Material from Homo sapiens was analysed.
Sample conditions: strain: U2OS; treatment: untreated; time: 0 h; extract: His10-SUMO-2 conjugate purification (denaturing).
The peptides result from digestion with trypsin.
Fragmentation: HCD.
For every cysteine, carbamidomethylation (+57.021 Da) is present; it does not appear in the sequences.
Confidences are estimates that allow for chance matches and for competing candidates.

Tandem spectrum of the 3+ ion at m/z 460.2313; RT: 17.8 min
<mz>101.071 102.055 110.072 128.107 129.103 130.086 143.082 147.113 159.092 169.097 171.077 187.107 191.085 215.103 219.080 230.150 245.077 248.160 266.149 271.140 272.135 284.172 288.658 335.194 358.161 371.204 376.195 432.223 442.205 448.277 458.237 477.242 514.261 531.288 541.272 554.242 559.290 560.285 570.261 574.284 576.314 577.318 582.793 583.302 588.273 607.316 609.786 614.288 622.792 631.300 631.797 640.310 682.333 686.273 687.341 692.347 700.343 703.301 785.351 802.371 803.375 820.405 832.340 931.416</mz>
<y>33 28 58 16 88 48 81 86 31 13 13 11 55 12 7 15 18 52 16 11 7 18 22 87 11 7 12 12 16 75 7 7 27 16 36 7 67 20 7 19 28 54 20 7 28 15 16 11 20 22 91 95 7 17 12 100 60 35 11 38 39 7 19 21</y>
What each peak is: 147.113 (y(1) +K), 248.160 (y(2) +T), 335.194 (y(3) +S), 448.277 (y(4) +L), 577.318 (y(5) +E), 692.347 (y(6) +D), 820.405 (y(7) +Q), 582.793 (y(10)^2+ +RST), 640.310 (y(11)^2+ +D), 215.103 (b(2) +VD), 371.204 (b(3) +R), 458.237 (b(4) +S), 559.290 (b(5) +T), 687.341 (b(6) +Q), 802.371 (b(7) +D), 931.416 (b(8) +E), 129.103 (y(1)-H2O), 130.086 (y(1)-NH3), 230.150 (y(2)-H2O), 159.092 (y(3)-H2O^2+), 803.375 (y(7)-NH3), 574.284 (y(10)-NH3^2+), 631.300 (y(11)-H2O^2+), 631.797 (y(11)-NH3^2+), 541.272 (b(5)-H2O), 271.140 (b(5)-H2O^2+), 785.351 (b(7)-NH3), 187.107 (a(2)), 531.288 (a(5)), 245.077 (int. DE), 272.135 (int. DR), 358.161 (int. DEL), 101.071 (imm. Q), 102.055 (imm. E)
Interpretation: VDRSTQDELSTK (99%)
Mods: none
Monoisotopic mass: 1377.6736 Da
Precursor mass error: -1.1 ppm
Matched intensity: 66%
Backbone bonds with an ion: 11 of 11
Protein: Zinc finger transcription factor Trps1 (TRPS1, Q9UHF7)
Protein positions: 1205-1216
Species: Homo sapiens
Neutral mass: 1377.672 Da
Order taken from the database: none